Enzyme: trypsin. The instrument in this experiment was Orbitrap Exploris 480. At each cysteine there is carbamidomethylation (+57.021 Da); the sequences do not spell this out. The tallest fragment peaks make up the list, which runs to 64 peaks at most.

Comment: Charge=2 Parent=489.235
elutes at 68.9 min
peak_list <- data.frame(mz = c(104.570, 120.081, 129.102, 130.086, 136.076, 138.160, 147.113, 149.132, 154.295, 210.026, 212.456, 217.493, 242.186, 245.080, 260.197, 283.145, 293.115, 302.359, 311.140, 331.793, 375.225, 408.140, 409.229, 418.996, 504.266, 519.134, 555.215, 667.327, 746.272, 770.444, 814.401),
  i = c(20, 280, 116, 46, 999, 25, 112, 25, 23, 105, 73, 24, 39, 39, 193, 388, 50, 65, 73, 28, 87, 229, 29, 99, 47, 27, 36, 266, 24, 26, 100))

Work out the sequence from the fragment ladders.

Since the precursor at m/z 489.235 has charge 2+, its neutral mass is 976.455 Da.

With water plus a proton (19.018) as the starting point, the y ladder from the C-terminus reads:
y1 147.113: +128.095 = K
y2 260.197: +113.084 = L/I
y3 375.225: +115.028 = D
y4 504.266: +129.041 = E
y5 667.327: +163.061 = Y
y6 814.401: +147.074 = F
Gap between the last y ion and the whole peptide (MH+): 163.06 = Y

The match is YFYEDLK (calculated mass 976.454 Da). The steps do not tell L from I, so the letters chosen there are not shown by the ladders.

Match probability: 99%
Fragment annotation:
147.113: y1
260.197: y2
375.225: y3
504.266: y4
667.327: y5
814.401: y6
311.140: b2
129.102: y1-H2O
130.086: y1-NH3
242.186: y2-H2O
283.145: a2
293.115: internal YE
408.140: internal YED
120.081: F immonium
136.076: Y immonium